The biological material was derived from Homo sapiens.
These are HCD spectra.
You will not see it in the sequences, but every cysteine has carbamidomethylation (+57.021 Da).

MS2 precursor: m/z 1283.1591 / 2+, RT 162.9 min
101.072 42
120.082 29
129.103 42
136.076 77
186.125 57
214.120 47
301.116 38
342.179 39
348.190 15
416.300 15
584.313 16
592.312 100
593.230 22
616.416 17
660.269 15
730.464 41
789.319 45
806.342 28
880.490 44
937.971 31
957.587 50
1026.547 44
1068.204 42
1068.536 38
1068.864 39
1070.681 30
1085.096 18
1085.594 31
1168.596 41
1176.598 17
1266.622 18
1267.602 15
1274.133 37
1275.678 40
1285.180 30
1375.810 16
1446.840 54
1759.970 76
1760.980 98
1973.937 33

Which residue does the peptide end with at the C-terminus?
Lysine, symbol K.

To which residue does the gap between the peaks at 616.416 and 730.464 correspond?
Gap: 114.048 | Match: asparagine (N) | Residue mass: 114.043

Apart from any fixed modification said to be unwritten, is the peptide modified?
None.

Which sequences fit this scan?
NVQGDYEPTDATGFININSLRLK
Confidence: firm, 99%

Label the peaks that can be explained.
1760.98	y16 isotope
136.08	immonium Y
1759.97	y16
186.13	a2
1446.84	y13
957.59	y8
214.12	b2
1026.55	y18 2+
880.49	y16 2+
101.07	immonium Q
129.10	y1-H2O
730.46	y6
342.18	b3
301.12	int QGD
1070.68	y9
120.08	immonium F
806.34	b7
616.42	y5
1176.60	y21 2+
1375.81	y12
660.27	b6-NH3
416.30	y3